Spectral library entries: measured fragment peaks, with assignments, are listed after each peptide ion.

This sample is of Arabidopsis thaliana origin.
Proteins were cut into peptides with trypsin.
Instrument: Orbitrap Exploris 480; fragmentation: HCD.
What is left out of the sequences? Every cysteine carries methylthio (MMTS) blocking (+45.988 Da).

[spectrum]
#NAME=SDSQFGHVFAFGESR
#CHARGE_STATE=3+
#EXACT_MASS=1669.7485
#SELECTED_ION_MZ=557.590
[120.081,55] [F immonium]
[129.102,8]
[131.082,8]
[136.076,100]
[147.113,5]
[157.061,44]
[158.093,6] [y1-NH3]
[159.092,5]
[175.072,36] [a2]
[175.119,30] [y1]
[181.061,5]
[185.165,6]
[193.098,5]
[195.088,16] [GH internal]
[203.067,44] [b2]
[216.098,18] [y4-NH3(2+)]
[221.092,11]
[227.291,20]
[237.135,6] [HV internal]
[244.166,30]
[262.152,34] [y2]
[270.182,9]
[271.177,5]
[284.198,5]
[285.135,6]
[289.115,6]
[290.146,12]
[294.156,9] [GHV internal]
[298.146,5] [y5(2+)]
[334.177,5]
[342.157,17] [FGH internal]
[342.214,10]
[441.225,8] [FGHV internal]
[448.215,31] [y4]
[453.188,6]
[525.264,12] [y9(2+)]
[539.806,20]
[553.777,11] [y10(2+)]
[571.321,14]
[595.284,31] [y5]
[625.207,10]
[627.307,10] [y11(2+)]
[627.810,12] [y11(2+) iso1]
[639.366,5]
[666.322,41] [y6]
[670.390,14]
[682.333,6] [y12-H2O(2+)]
[682.827,14] [y12-NH3(2+)]
[719.140,5]
[734.852,18] [y13(2+)]
[754.933,7]
[759.306,5] [b7]
[804.247,5]
[813.390,81] [y7]
[850.236,6]
[870.508,11]
[912.458,47] [y8]
[941.542,16]
[1049.516,6] [y9]
[1076.482,5] [b10]
[1078.604,8]
[1106.536,15] [y10]
[1253.607,7] [y11]
[1265.702,5]
Match confidence: 99%